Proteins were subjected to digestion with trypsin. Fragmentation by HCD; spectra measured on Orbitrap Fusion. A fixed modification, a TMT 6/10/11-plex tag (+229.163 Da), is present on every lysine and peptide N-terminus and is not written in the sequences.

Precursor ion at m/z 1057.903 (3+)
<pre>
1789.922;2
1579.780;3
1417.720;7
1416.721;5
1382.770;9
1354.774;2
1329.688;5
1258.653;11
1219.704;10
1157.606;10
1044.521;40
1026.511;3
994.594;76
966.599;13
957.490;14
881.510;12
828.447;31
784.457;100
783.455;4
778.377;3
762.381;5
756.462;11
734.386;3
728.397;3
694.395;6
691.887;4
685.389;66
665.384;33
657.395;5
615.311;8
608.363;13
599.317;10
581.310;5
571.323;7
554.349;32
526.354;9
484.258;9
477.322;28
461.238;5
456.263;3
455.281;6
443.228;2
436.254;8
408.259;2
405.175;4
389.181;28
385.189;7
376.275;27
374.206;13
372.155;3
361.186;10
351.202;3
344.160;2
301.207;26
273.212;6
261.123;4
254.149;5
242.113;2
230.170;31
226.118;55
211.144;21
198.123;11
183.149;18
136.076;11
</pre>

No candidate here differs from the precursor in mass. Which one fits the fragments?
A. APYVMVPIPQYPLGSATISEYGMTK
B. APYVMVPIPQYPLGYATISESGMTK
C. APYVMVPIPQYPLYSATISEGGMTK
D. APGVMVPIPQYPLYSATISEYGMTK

Chosen: D (APGVMVPIPQYPLYSATISEYGMTK).

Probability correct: 99%
Fragment ions: 376.275: y1 | 477.322: y2 | 608.363: y3 | 665.384: y4 | 828.447: y5 | 957.490: y6 | 1044.521: y7 | 1157.606: y8 | 1258.653: y9 | 1329.688: y10 | 1416.721: y11 | 1579.780: y12 | 1789.922: y14 | 301.207: b1 | 455.281: b3 | 554.349: b4 | 685.389: b5 | 784.457: b6 | 881.510: b7 | 994.594: b8 | 1219.704: b10 | 1382.770: b11 | 1026.511: y7-H2O | 273.212: a1 | 526.354: a4 | 657.395: a5 | 756.462: a6 | 966.599: a8 | 1354.774: a11 | 183.149: internal PI-CO | 198.123: internal PQ-CO | 211.144: internal PI | 226.118: internal PQ | 254.149: internal PGV | 261.123: internal YP | 374.206: internal YPL | 385.189: internal PGVM | 389.181: internal PQY | 436.254: internal PIPQ | 461.238: internal PLYS | 484.258: internal PGVMV | 581.310: internal PGVMVP | 599.317: internal PIPQY | 762.381: internal PQYPLY | 136.076: imm Y | 230.170: whole tag | 1417.720: y11 isotope